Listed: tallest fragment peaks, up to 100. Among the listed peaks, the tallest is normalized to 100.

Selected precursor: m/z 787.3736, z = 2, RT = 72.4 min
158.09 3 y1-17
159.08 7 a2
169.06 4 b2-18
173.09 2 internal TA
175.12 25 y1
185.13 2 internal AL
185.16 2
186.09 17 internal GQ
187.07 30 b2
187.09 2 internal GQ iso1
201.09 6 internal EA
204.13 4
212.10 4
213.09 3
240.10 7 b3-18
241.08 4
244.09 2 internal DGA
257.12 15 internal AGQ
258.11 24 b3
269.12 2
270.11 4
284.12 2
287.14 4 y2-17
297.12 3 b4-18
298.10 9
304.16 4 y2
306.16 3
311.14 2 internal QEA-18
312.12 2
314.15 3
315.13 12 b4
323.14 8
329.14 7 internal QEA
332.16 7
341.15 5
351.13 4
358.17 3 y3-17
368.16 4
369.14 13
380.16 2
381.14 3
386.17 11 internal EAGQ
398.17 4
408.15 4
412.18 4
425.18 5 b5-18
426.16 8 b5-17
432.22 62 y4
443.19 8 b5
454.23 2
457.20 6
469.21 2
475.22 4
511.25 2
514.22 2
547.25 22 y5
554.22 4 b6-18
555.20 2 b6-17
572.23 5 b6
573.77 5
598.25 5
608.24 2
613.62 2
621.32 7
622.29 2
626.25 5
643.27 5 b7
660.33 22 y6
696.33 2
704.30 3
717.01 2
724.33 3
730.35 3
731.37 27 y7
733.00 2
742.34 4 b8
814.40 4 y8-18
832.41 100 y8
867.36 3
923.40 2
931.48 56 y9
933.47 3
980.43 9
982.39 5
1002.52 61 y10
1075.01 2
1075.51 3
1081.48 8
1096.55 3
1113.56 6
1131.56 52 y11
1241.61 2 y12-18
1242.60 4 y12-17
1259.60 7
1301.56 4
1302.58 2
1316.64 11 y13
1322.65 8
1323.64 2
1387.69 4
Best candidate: GEAGQEAVTALDGAER
Confidence in the match: 0.99
Chemical formula: C63H104N20O27
Error: -3.4 ppm
Matched intensity: 74%
Source protein: [acyl-carrier-protein] S-malonyltransferase (SPO0586, Q5LVV9)
Position in protein: 42-57
Organism: Ruegeria pomeroyi
Precursor neutral mass: 1572.733 Da
Order not shown by the fragments: G1-E2, G13-A14

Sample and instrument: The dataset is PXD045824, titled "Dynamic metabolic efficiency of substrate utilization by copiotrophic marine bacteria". The study's record names Alteromonas macleodii and Ruegeria pomeroyi DSS-3. The sample: strain: DSS-3; material: cells; medium: acetate. Peptides were produced with trypsin as the protease. The instrument used was Orbitrap Fusion.